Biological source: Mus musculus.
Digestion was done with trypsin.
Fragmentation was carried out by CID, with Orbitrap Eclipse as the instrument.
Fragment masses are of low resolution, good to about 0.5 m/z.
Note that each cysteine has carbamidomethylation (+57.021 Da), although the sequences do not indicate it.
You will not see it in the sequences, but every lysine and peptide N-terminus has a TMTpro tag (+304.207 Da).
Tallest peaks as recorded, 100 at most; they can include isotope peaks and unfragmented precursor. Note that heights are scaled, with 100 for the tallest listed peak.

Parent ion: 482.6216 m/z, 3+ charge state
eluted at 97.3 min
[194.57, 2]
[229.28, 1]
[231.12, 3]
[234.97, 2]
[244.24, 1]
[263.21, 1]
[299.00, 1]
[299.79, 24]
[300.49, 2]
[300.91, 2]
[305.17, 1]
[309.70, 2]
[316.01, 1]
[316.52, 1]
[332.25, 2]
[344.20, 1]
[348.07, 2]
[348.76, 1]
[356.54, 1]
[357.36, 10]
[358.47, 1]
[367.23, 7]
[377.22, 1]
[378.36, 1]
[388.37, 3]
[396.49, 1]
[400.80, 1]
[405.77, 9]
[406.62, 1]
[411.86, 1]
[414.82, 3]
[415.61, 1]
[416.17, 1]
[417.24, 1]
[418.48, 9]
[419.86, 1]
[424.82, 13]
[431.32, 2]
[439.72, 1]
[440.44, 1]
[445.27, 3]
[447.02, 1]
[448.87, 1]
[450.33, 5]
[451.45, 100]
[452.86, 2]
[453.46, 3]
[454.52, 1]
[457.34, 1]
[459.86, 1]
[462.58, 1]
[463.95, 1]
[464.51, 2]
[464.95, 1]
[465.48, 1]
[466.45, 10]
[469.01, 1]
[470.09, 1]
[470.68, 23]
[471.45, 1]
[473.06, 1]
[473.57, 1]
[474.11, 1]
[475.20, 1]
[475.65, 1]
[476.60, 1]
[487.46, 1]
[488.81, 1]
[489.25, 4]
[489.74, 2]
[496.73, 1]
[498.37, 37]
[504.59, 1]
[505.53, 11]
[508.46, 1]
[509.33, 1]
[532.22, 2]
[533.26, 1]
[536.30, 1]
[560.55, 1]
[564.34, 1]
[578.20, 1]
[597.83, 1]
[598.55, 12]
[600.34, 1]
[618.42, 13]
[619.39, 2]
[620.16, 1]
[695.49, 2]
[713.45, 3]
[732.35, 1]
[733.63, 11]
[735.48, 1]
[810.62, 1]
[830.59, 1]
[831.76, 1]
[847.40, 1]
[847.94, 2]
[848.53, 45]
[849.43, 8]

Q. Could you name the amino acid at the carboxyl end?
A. The residue is lysine (K).

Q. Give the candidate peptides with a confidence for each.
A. LSLDDFK
Assignment confidence: 99%

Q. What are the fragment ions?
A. 299.79: y2^2, 357.36: y3^2, 367.23: b4^2, 405.77: y4-H2O^2, 414.82: y4^2, 418.48: b1, 424.82: b5^2, 451.45: y1, 498.37: b6^2, 505.53: b2, 598.55: y2, 618.42: b3, 619.39: b3 13C, 695.49: y3-H2O, 713.45: y3, 733.63: b4, 848.53: b5, 849.43: b5 13C

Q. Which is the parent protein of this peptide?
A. Thioredoxin-dependent peroxide reductase, mitochondrial (Prdx3, P20108), residues 86 to 92 (not unique: other genes encoding it, 1).

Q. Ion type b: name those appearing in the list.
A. b1, b2, b3, b4, b5 and b6.